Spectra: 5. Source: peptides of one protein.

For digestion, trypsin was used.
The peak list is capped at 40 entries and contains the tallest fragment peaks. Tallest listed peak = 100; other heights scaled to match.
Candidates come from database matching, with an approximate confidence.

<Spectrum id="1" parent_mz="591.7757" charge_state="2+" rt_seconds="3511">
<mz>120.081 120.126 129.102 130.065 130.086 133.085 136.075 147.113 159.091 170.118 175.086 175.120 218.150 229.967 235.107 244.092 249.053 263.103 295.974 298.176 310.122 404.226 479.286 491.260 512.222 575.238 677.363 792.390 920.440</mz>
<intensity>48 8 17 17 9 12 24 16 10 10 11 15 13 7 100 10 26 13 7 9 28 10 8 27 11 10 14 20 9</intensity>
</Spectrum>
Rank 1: DFQDSVSWAK (confidence 0.99)
Peak labels:
147.113: y1
218.150: y2
404.226: y3
491.260: y4
677.363: y6
792.390: y7
920.440: y8
263.103: b2
129.102: y1-18
130.086: y1-17
235.107: a2
244.092: internal QD
120.081: imm. F
159.091: imm. W

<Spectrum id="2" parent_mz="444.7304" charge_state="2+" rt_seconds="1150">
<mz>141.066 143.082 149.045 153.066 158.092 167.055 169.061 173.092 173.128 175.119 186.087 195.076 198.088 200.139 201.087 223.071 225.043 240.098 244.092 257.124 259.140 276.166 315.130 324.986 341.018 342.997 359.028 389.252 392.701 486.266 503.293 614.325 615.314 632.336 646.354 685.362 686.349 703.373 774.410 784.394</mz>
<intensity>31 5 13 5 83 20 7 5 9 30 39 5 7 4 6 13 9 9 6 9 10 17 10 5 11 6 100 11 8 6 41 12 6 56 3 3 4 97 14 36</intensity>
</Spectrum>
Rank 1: NAAENITR (confidence 0.99)
Peak labels:
175.119: y1
276.166: y2
389.252: y3
503.293: y4
632.336: y5
703.373: y6
774.410: y7
186.087: b2
257.124: b3
259.140: y2-17
486.266: y4-17
614.325: y5-18
615.314: y5-17
685.362: y6-18
686.349: y6-17
169.061: b2-17
240.098: b3-17
158.092: a2
143.082: internal AA
173.092: internal AE-28
201.087: internal AE
244.092: internal EN
315.130: internal AEN

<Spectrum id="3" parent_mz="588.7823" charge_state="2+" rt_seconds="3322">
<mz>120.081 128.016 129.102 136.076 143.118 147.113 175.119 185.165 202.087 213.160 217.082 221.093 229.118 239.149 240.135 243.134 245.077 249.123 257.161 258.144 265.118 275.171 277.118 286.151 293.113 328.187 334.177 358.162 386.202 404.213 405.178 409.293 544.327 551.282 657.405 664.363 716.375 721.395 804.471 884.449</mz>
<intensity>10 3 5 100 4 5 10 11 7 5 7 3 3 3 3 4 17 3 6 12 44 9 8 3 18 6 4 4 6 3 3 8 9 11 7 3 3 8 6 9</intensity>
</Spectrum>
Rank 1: YEYGIFEQK (confidence 0.99)
Peak labels:
147.113: y1
275.171: y2
404.213: y3
551.282: y4
664.363: y5
721.395: y6
884.449: y7
293.113: b2
129.102: y1-18
257.161: y2-18
258.144: y2-17
386.202: y3-18
265.118: a2
221.093: internal YG
249.123: internal FE-28
277.118: internal FE
334.177: internal YGI
405.178: internal FEQ
120.081: imm. F
136.076: imm. Y

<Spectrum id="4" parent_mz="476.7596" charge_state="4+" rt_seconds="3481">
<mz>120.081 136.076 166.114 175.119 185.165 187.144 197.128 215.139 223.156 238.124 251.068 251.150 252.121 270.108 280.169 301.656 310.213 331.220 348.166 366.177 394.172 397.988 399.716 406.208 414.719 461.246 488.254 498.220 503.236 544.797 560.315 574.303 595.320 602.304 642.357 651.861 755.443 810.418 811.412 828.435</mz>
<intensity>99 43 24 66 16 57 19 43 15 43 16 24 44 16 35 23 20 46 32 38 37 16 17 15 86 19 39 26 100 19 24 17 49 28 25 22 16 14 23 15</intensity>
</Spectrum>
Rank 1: HLDHVITLFPGDLDRR (confidence 0.99)
Peak labels:
175.119: y1
331.220: y2
166.114: y2^2
280.169: y4^2
828.435: y7
414.719: y7^2
488.254: y8^2
544.797: y9^2
595.320: y10^2
651.861: y11^2
251.150: b2
366.177: b3
503.236: b4
252.121: b4^2
602.304: b5
301.656: b5^2
810.418: y7-18
811.412: y7-17
406.208: y7-17^2
348.166: b3-18
399.716: b7-18^2
223.156: a2
187.144: internal IT-28
197.128: internal IT-18
215.139: internal IT
270.108: internal PGD
498.220: internal PGDLD
120.081: imm. F

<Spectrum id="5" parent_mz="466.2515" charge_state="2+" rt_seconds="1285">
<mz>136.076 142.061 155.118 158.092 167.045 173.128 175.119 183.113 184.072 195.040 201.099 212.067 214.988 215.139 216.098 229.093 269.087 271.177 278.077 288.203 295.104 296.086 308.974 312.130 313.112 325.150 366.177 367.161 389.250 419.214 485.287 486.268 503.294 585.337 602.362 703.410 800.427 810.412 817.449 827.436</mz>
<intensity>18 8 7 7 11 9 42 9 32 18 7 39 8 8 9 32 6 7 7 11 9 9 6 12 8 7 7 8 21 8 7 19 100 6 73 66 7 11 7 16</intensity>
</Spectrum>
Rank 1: NNTVNTLR (confidence 0.99)
Peak labels:
175.119: y1
288.203: y2
389.250: y3
503.294: y4
602.362: y5
703.410: y6
817.449: y7
229.093: b2
158.092: y1-17
271.177: y2-17
485.287: y4-18
486.268: y4-17
585.337: y5-17
800.427: y7-17
212.067: b2-17
312.130: b3-18
313.112: b3-17
201.099: a2
215.139: internal TL
216.098: internal NT

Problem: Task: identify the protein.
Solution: Alpha-1,4 glucan phosphorylase (PTSG_08531, F2UJY5, Salpingoeca rosetta).

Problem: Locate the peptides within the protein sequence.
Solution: YEYGIFEQK (200-208), NNTVNTLR (275-282), NAAENITR (310-317), HLDHVITLFPGDLDRR (453-468), DFQDSVSWAK (835-844).

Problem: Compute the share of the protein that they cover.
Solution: 51 out of 899 residues (6%).